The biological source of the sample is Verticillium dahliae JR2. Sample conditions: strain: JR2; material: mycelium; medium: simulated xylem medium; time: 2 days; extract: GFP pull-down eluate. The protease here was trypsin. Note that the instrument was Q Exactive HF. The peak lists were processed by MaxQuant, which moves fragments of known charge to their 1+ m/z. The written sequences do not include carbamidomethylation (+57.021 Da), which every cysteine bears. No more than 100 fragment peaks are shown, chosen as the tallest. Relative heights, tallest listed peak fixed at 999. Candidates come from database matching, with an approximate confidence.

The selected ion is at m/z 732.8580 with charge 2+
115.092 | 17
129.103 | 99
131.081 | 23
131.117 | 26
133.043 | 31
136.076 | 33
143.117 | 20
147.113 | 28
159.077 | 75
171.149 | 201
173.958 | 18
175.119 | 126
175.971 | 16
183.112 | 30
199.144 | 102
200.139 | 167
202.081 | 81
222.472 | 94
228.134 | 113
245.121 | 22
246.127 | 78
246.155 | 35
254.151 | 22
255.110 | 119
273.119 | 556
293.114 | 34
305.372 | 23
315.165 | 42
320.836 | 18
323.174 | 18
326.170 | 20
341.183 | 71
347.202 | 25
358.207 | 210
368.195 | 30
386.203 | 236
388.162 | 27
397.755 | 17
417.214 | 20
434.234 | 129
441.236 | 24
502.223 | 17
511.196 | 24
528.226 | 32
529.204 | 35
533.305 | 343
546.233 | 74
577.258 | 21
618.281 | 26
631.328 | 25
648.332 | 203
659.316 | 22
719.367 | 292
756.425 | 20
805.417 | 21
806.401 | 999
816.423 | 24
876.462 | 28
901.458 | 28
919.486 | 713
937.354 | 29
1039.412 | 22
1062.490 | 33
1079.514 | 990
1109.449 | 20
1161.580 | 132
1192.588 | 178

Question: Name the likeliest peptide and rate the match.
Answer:
* ASNLCLSADVSTAR - 0.99

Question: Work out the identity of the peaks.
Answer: 806.401 y8; 1079.514 y10; 919.486 y9; 273.119 b3; 533.305 y5; 719.367 y7; 386.203 b4; 358.207 a4; 648.332 y6; 1192.588 y11; 200.139 int. NL-CO; 434.234 y4; 175.119 y1; 255.110 b3-H2O; 228.134 int. NL; 202.081 int. SN; 159.077 b2; 546.233 b5; 315.165 int. SNL; 529.204 b5-NH3; 246.155 y2; 1062.490 y10-NH3; 528.226 b5-H2O; 133.043 Imm-C(cam); 368.195 b4-H2O; 388.162 int. NLC; 347.202 y3; 131.081 a2; 659.316 b6; 245.121 a3; 417.214 y4-NH3